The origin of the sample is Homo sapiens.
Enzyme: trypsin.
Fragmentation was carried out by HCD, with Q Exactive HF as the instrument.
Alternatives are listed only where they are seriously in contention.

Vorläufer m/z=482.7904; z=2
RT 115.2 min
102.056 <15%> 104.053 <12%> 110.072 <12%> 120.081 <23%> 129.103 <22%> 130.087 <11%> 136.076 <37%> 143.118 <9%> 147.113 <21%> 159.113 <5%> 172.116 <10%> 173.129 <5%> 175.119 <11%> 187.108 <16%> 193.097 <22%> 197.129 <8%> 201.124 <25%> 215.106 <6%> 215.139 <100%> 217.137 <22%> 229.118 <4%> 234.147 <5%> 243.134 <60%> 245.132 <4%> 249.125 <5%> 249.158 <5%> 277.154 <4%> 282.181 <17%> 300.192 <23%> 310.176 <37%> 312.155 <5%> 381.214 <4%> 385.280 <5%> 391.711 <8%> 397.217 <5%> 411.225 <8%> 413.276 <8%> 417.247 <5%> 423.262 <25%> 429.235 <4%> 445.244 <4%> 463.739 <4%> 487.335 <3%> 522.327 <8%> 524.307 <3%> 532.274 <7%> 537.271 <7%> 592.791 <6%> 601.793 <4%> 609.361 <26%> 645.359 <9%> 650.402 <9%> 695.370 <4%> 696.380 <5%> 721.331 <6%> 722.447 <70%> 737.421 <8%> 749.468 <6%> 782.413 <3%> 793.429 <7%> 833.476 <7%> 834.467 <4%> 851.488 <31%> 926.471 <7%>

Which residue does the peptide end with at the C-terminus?
Lysine, written K.

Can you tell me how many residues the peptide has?
Number of residues: 8.

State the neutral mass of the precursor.
Multiplying (m/z − 1.00728) by 2 gives a neutral mass of 963.566 Da.

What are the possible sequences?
{"LELSVLYK": 0.99}

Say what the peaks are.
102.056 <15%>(imm. E) 104.053 <12%>(?) 110.072 <12%>(?) 120.081 <23%>(?) 129.103 <22%>(y1-H2O) 130.087 <11%>(y1-NH3) 136.076 <37%>(imm. Y) 143.118 <9%>(?) 147.113 <21%>(y1) 159.113 <5%>(int(SV-CO)) 172.116 <10%>(?) 173.129 <5%>(int(LS-CO)) 175.119 <11%>(?) 187.108 <16%>(int(SV)) 193.097 <22%>(?) 197.129 <8%>(?) 201.124 <25%>(int(LS)) 215.106 <6%>(?) 215.139 <100%>(a2) 217.137 <22%>(?) 229.118 <4%>(?) 234.147 <5%>(?) 243.134 <60%>(b2) 245.132 <4%>(?) 249.125 <5%>(?) 249.158 <5%>(int(LY-CO)) 277.154 <4%>(int(LY)) 282.181 <17%>(int(LSV-H2O)) 300.192 <23%>(int(LSV)) 310.176 <37%>(y2) 312.155 <5%>(?) 381.214 <4%>(?) 385.280 <5%>(?) 391.711 <8%>(?) 397.217 <5%>(?) 411.225 <8%>(?) 413.276 <8%>(int(LSVL)) 417.247 <5%>(?) 423.262 <25%>(y3) 429.235 <4%>(int(ELSV)) 445.244 <4%>(?) 463.739 <4%>(?) 487.335 <3%>(?) 522.327 <8%>(y4) 524.307 <3%>(b5-H2O) 532.274 <7%>(?) 537.271 <7%>(?) 592.791 <6%>(?) 601.793 <4%>(?) 609.361 <26%>(y5) 645.359 <9%>(?) 650.402 <9%>(?) 695.370 <4%>(?) 696.380 <5%>(?) 721.331 <6%>(?) 722.447 <70%>(y6) 737.421 <8%>(?) 749.468 <6%>(?) 782.413 <3%>(?) 793.429 <7%>(?) 833.476 <7%>(y7-H2O) 834.467 <4%>(y7-NH3) 851.488 <31%>(y7) 926.471 <7%>(?)

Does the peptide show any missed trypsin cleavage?
No.

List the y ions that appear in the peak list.
y1, y2, y3, y4, y5, y6 and y7.

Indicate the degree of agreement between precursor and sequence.
The deviation from the calculated m/z of 482.7893 is +2.2 ppm.

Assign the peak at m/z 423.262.
For m/z 423.262, the assignment is y3: the last 3 residues (LYK), charge 1+.